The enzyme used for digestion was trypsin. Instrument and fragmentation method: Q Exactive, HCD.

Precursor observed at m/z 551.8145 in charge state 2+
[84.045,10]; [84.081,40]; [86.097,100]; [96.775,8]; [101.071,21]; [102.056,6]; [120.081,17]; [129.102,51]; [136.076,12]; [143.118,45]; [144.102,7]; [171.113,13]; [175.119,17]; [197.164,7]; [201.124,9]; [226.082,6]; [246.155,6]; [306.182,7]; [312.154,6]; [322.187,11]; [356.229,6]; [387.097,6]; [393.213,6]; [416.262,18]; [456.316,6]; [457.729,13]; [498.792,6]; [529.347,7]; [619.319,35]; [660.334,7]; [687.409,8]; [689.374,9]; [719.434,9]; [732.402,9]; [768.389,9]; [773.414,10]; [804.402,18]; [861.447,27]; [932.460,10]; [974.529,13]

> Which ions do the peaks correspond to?
m/z 84.045: imm E-18
m/z 84.081: imm K-17
m/z 86.097: imm L/I
m/z 102.056: imm E
m/z 120.081: imm F
m/z 175.119: y1
m/z 322.187: y2
m/z 619.319: y5
m/z 861.447: y7
m/z 974.529: y8

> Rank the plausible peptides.
KLLEPEAFR (prob. 99%)

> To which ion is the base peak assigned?
The annotation at m/z 86.097 is imm L/I, which stands for the immonium ion of leucine or isoleucine.

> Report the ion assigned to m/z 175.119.
The ion at m/z 175.119 is y1, corresponding to the last residue (R), charge 1+.